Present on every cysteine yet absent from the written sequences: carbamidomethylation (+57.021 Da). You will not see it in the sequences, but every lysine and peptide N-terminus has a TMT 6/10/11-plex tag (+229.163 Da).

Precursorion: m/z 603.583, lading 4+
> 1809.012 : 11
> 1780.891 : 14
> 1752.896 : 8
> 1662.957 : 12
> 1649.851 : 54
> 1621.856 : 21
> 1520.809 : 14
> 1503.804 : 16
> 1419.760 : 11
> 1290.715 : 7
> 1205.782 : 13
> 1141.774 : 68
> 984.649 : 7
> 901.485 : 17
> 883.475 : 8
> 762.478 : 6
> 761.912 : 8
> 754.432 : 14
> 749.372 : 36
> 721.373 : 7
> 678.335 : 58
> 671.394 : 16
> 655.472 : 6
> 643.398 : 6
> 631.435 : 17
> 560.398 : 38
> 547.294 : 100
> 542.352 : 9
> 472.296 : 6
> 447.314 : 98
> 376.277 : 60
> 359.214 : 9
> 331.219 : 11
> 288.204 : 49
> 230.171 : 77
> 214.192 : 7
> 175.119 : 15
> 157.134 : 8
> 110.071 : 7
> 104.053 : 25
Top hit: TTDMAPSKETEMALAK
How sure: near certain
Lower-ranked matches: none close
Share of listed intensity explained: 73%; Source protein: Microtubule-associated protein 4 (MAP4, P27816); Protein positions: 247-262; Taxon: Homo sapiens; Precursor neutral mass: 2410.303 Da; Order taken from the database: T2-D3, P6-K8
Peaks accounted for: immonium M at 104.053, tag ion at 230.171, b1 at 331.219, y1 at 376.277, y2 at 447.314, int PSK at 542.352, b3 at 547.294, y3 at 560.398, y4 at 631.435, int PSKE at 671.394, b4 at 678.335, a5 at 721.373, b5 at 749.372, y5 at 762.478, int PSKETE at 901.485, b8 at 1290.715, b9 at 1419.760, b10 at 1520.809, a11 at 1621.856, b11 at 1649.851, y11 at 1662.957, a12 at 1752.896, b12 at 1780.891

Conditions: Derived from Homo sapiens. Conditions of this sample: strain: iPSC line with NKX2-1 GFP and SFTPC tdTomato reporters; material: iPSC-derived alveolar epithelial type 2 cells; genotype: doxycycline-inducible KRAS G12D in AAVS1; extract: whole proteome; tmt mix: doxycycline vs vehicle. The peptides come from proteins digested with trypsin. Acquisition was done on Q Exactive HF-X. The peak lists were processed by MaxQuant, which moves fragments of known charge to their 1+ m/z.